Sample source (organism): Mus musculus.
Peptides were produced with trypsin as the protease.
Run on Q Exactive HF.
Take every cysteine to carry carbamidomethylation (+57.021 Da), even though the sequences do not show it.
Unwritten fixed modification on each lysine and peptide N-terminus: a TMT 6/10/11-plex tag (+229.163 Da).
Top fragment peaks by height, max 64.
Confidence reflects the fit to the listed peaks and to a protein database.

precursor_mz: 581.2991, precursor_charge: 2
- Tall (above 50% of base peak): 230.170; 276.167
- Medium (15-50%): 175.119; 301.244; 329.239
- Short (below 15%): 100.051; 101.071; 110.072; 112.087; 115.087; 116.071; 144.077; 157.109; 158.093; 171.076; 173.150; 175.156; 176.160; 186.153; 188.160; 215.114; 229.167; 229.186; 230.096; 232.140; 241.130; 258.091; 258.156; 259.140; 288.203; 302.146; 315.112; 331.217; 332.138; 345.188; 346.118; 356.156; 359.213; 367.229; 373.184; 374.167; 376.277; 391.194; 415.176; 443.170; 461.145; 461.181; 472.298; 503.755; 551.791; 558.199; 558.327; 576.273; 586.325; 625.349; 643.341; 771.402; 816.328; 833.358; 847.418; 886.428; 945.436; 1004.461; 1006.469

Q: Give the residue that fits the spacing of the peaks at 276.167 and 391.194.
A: The observed gap, 115.027, agrees with the residue mass of asparagine (N) with deamidation, 115.027.

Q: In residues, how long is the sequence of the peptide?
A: Number of residues: 8.

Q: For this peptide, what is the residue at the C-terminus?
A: R (arginine).

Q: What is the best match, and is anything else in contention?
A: VPCGQN[+0.9840]TR
Posterior probability: 0.99

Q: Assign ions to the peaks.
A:
mz,ion
101.07,Imm-Q
112.09,Imm-R-NH3
157.11,y_1-H2O+
158.09,y_1-NH3+
175.12,y_1+
230.10,int PC-CO
230.17,intact tag
258.09,int PC
258.16,y_2-H2O+
259.14,y_2-NH3+
276.17,y_2+
301.24,a_1+
315.11,int PCG
329.24,b_1+
346.12,int CGQ
373.18,y_3-H2O+
374.17,y_3-NH3+
391.19,y_3+
443.17,int PCGQ
461.15,int CGQN[+0.9840]
558.20,int PCGQN[+0.9840]
558.33,a_3+
576.27,y_5+
586.33,b_3+
643.34,b_4+
771.40,b_5+
816.33,y_7-NH3+
833.36,y_7+
886.43,b_6+

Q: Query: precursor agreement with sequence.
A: m/z (calc) = 581.2978; error = +2.2 ppm.

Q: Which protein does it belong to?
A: Titin (Ttn, A2ASS6), residues 34174 to 34181.